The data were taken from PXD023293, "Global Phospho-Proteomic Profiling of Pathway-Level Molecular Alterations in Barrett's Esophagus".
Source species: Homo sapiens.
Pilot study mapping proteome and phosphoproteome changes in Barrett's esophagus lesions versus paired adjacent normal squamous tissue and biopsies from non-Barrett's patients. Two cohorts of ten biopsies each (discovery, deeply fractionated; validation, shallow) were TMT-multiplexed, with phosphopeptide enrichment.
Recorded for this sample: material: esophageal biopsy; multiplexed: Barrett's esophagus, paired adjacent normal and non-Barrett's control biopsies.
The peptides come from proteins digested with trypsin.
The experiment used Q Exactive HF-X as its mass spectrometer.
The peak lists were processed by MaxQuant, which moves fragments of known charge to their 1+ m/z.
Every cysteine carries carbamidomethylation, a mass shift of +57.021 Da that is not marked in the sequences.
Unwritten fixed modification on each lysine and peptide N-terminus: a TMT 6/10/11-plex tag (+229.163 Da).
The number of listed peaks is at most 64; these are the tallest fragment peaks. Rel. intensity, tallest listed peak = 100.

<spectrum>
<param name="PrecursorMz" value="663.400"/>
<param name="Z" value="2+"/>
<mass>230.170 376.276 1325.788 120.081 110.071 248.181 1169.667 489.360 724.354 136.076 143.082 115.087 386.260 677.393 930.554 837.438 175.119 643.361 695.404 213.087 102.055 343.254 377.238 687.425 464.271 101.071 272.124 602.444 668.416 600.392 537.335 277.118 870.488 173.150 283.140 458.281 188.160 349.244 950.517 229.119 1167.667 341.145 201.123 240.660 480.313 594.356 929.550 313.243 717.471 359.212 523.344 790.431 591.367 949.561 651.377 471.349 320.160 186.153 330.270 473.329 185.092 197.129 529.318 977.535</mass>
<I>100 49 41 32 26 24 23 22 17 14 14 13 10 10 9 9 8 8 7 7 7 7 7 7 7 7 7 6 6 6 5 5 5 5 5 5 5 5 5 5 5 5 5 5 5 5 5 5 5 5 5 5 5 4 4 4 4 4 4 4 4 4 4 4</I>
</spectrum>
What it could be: {"FSMEILK": 0.80, "FSMELLK": 0.20}
I/L variants: identical fragment masses.
Observed mass: 1324.785 Da
Annotated peaks for the leading candidate: intact tag (230.170) | y1 (376.276) | precursor (1325.788) | immonium F (120.081) | y2 (489.360) | b4 (724.354) | b5 (837.438) | immonium E (102.055) | b1 (377.238) | b2 (464.271) | y3 (602.444) | a1 (349.244) | b6 (950.517) | y6 (949.561) | y2-H2O (471.349)